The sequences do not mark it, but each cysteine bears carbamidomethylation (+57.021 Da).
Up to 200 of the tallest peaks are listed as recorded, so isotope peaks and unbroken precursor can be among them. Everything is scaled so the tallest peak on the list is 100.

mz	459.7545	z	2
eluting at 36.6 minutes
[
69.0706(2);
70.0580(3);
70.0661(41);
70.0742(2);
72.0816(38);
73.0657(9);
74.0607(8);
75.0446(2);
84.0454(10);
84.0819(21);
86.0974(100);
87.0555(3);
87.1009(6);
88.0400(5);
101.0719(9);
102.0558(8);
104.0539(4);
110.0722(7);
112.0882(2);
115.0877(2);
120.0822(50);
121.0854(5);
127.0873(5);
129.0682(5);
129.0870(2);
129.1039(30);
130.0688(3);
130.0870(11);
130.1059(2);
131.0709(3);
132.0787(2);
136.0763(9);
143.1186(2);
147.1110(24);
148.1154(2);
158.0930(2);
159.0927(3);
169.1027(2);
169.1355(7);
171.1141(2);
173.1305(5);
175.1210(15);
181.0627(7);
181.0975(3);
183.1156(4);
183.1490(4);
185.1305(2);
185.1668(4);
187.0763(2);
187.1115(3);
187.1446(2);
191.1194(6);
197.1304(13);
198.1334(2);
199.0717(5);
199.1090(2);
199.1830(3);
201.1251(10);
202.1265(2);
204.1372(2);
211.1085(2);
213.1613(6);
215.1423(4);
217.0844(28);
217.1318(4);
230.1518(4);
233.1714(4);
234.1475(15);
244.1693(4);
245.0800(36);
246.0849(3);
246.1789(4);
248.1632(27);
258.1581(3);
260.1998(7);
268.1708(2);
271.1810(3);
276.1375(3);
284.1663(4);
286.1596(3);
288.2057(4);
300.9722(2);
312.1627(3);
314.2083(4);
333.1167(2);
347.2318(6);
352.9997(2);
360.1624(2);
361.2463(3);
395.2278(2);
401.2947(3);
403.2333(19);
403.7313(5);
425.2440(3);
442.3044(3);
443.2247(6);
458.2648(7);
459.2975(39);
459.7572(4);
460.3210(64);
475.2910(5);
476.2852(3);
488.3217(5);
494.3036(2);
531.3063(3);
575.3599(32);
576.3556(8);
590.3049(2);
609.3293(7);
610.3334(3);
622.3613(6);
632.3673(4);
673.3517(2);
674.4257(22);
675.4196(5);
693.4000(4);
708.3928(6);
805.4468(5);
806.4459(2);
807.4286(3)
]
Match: DEVSSLLR, probability 99%
PTMs: none | Elemental formula: C38H67N11O15 | Calculated mass: 917.4818 Da | Mass error: +13.7 ppm | Matched intensity: 32% | Bond coverage: 6 of 7 | Protein match: T-complex protein 1 subunit theta (CCT8, P50990) | Location: 158-165 | Taxon: Homo sapiens | Observed mass: 917.494 Da | Stretches of unproven order: D1-E2
Explained peaks: 175.12 = y1, 288.21 = y2, 401.29 = y3, 488.32 = y4, 575.36 = y5, 674.43 = y6, 245.08 = b2, 158.09 = y1-NH3, 271.18 = y2-NH3, 88.04 = a1, 217.08 = a2, 459.76 = p(2+), 314.21 = SLL internal, 72.08 = immonium V, 84.05 = immonium E-H2O, 86.10 = immonium L/I, 102.06 = immonium E, 112.09 = immonium R-NH3, 87.10 = immonium L/I iso1, 246.08 = b2 iso1

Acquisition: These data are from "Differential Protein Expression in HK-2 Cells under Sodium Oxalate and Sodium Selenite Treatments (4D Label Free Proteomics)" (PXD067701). The sample is from Homo sapiens. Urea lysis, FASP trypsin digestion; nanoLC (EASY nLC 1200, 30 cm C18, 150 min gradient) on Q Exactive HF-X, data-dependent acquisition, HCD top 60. Experimental condition: strain: HK-2; material: cells. enzyme=trypsin. Dissociation method: HCD.